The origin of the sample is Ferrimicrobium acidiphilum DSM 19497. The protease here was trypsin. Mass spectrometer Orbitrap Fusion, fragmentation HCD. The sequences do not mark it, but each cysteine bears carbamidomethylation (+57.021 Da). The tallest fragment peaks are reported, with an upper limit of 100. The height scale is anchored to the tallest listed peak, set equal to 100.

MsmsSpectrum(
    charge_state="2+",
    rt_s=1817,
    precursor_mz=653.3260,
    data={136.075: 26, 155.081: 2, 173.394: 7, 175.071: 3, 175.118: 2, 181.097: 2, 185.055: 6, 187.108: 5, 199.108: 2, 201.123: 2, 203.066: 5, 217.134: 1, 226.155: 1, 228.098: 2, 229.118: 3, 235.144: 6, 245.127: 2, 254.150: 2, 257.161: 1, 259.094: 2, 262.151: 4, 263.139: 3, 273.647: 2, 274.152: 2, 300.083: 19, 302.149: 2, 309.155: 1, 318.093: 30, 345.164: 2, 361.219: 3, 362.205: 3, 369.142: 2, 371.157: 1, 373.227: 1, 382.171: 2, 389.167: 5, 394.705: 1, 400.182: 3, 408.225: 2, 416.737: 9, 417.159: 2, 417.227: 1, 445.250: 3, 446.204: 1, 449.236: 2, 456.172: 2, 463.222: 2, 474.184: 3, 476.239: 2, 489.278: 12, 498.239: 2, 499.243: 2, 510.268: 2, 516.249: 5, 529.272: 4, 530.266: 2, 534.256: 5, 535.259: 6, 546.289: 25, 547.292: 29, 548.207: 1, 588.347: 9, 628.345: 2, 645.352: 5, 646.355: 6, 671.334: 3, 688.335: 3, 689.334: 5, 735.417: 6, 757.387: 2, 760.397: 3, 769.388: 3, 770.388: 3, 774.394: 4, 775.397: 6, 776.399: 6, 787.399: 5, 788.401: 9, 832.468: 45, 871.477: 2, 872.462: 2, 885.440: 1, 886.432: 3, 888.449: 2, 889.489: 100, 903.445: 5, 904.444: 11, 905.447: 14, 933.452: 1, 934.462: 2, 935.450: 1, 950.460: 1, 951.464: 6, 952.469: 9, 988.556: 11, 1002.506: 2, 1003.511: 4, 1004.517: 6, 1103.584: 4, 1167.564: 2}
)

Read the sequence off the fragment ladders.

Precursor m/z = 653.3260, charge = 2+, neutral mass = 1304.637 Da.

y ladder, starting at 19.018 for water plus a proton, read from the C-terminus:
y1 175.118: +156.100 = R
y2 262.151: +87.033 = S
y3 361.219: +99.068 = V
y4 489.278: +128.059 = Q
y5 588.347: +99.069 = V
y6 735.417: +147.070 = F
y7 832.468: +97.051 = P
y8 889.489: +57.021 = G
y9 988.556: +99.067 = V
y10 1103.584: +115.028 = D
End of the y ladder to MH+: 202.06 = possibly A + M, or D + S (order not shown)

The b series goes from the N-terminus, and its starting value is a proton (1.007):
b2 203.066: +202.059 = possibly A + M, or D + S (order not shown)
b3 318.093: +115.027 = D
b4 417.159: +99.066 = V
b5 474.184: +57.025 = G

From these steps alone: [gap 202.059]DVGPFVQVSR.

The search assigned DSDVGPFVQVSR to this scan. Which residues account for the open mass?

202.059 = DS (calculated 202.059)
Calculated mass 1304.636 Da; observed 1304.637 Da.

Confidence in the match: 0.99
What each peak is:
175.118 → y1 +R
262.151 → y2 +S
361.219 → y3 +V
489.278 → y4 +Q
588.347 → y5 +V
735.417 → y6 +F
832.468 → y7 +P
416.737 → y7 2+
889.489 → y8 +G
445.250 → y8 2+
988.556 → y9 +V
1103.584 → y10 +D
203.066 → b2 +DS
318.093 → b3 +D
417.159 → b4 +V
474.184 → b5 +G
245.127 → y2-NH3
408.225 → y7-NH3 2+
871.477 → y8-H2O
872.462 → y8-NH3
185.055 → b2-H2O
300.083 → b3-H2O
456.172 → b5-H2O
175.071 → a2
389.167 → a4
155.081 → internal GP
187.108 → internal VS
254.150 → internal VGP
302.149 → internal GPF